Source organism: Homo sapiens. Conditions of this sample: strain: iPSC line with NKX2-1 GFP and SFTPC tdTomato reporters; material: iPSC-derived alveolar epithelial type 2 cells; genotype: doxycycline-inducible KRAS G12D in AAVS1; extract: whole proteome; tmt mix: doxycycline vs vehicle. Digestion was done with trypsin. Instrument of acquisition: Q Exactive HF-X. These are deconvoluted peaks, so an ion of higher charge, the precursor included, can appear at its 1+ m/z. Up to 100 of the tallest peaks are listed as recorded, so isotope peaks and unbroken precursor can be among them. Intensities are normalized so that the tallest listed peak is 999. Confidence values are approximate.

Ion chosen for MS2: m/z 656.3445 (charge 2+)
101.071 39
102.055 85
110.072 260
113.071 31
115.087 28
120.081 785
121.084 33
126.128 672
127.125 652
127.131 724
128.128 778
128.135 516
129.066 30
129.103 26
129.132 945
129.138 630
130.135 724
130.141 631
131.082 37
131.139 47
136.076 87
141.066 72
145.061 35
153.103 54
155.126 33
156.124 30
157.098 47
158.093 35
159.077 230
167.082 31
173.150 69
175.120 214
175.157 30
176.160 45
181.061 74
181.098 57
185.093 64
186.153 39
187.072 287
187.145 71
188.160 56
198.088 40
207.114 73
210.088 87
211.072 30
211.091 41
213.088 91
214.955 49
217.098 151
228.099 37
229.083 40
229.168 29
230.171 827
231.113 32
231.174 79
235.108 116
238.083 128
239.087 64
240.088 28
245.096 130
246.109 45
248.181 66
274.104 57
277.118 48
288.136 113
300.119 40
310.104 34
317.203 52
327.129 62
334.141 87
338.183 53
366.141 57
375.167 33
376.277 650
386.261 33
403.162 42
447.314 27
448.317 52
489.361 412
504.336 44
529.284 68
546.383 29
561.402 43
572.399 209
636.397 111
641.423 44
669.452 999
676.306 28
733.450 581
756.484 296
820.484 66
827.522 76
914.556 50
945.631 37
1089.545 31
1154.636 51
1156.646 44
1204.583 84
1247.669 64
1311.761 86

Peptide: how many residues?
The peptide has 10 residues.

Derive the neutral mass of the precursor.
It is 1310.674 Da, since (m/z − 1.00728) × 2 gives that value.

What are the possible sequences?
GEFSASPM(ox)LK(tmt) [98%]

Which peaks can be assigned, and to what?
- E immonium, 102.055
- F immonium, 120.081
- F immonium iso1, 121.084
- tag reporter, 126.128
- tag reporter, 127.125
- tag reporter, 127.131
- tag reporter, 128.128
- tag reporter, 128.135
- tag reporter, 129.132
- tag reporter, 129.138
- tag reporter, 130.135
- tag reporter, 130.141
- tag reporter, 131.139
- a2, 159.077
- b2, 187.072
- internal SAS-H2O, 228.099
- intact tag, 230.171
- intact tag iso1, 231.174
- internal SAS, 246.109
- b3, 334.141
- y1, 376.277
- b4-H2O, 403.162
- y2, 489.361
- y3-CH4SO, 572.399
- y3, 636.397
- y4-CH4SO, 669.452
- y4, 733.450
- y5-CH4SO, 756.484
- y5, 820.484
- y6-CH4SO, 827.522
- y7-CH4SO, 914.556

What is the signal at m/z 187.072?
Ion b2 is the peak at m/z 187.072: the first 2 residues (GE), charge 1+.